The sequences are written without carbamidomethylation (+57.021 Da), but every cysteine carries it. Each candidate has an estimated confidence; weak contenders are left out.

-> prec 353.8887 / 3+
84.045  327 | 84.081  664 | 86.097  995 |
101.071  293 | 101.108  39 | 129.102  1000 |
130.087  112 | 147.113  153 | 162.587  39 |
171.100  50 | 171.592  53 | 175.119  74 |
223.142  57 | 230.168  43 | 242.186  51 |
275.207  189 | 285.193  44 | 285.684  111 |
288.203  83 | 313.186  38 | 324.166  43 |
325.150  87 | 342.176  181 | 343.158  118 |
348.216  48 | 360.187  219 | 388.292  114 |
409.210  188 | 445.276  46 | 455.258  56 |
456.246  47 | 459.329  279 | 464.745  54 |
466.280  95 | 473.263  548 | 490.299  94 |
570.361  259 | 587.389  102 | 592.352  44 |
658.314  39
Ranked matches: {"KGSSLQAIKK": "99%"}
Elemental formula: C46H86N14O14
Monoisotopic mass: 1058.6448 Da
Precursor mass error: -0.5 ppm
Cleavages seen: 7 of 9
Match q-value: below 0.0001
Order not fixed by the main ion series: G2-S4
Peaks accounted for: 84.045 -> Imm-Q-NH3, 84.081 -> Imm-K-NH3, 86.097 -> Imm-L/I, 101.071 -> Imm-Q, 101.108 -> a1, 129.102 -> y1-H2O, 130.087 -> y1-NH3, 147.113 -> y1, 171.592 -> b4-H2O²⁺, 230.168 -> y4²⁺, 242.186 -> int(IK), 275.207 -> y2, 285.684 -> y5-NH3²⁺, 313.186 -> int(LQA), 342.176 -> b4-H2O, 343.158 -> b4-NH3, 348.216 -> precursor-NH3³⁺, 360.187 -> b4, 388.292 -> y3, 455.258 -> b5-H2O, 456.246 -> b5-NH3, 459.329 -> y4, 466.280 -> y9²⁺, 570.361 -> y5-NH3, 587.389 -> y5

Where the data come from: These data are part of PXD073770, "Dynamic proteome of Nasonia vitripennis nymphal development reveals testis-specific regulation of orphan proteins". Organism(s): Nasonia vitripennis. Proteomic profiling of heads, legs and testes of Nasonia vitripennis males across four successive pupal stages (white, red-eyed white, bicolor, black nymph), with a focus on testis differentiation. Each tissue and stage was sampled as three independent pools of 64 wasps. Protease used: trypsin. Instrument for these spectra: Q Exactive HF.